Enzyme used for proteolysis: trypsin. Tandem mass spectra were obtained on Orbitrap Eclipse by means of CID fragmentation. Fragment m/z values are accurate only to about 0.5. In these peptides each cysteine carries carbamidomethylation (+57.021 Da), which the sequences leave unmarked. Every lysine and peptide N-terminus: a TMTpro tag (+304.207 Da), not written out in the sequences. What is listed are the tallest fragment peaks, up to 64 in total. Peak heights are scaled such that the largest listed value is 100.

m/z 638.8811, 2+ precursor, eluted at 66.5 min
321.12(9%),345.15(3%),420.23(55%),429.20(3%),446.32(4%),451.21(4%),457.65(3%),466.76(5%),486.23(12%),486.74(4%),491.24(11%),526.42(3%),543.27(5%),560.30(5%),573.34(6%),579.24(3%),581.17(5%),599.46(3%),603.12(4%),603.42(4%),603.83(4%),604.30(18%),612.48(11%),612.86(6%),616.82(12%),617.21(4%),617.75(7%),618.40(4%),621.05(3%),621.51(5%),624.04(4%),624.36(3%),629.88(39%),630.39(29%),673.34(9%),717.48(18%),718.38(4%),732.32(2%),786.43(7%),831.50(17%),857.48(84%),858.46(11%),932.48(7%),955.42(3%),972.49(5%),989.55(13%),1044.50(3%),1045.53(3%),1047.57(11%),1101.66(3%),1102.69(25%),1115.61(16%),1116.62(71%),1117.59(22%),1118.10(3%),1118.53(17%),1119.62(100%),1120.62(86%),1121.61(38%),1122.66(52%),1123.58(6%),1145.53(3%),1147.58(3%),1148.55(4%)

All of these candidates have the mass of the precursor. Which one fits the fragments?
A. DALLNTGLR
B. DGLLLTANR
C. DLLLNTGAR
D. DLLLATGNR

The answer is DALLNTGLR, option A. Count the b and y ions that match: 15 for A, 4 for B, 4 for C and 4 for D.

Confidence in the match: very strong
Interpreted peaks:
y3: 345.15
b1: 420.23
y4: 446.32
b2: 491.24
y5-NH3: 543.27
y5: 560.30
b3: 604.30
parent-H2O^2: 629.88
y6: 673.34
b4: 717.48
b4 isotope: 718.38
y7: 786.43
b5: 831.50
y8: 857.48
y8 isotope: 858.46
b6: 932.48
b7-NH3: 972.49
b7: 989.55
b8: 1102.69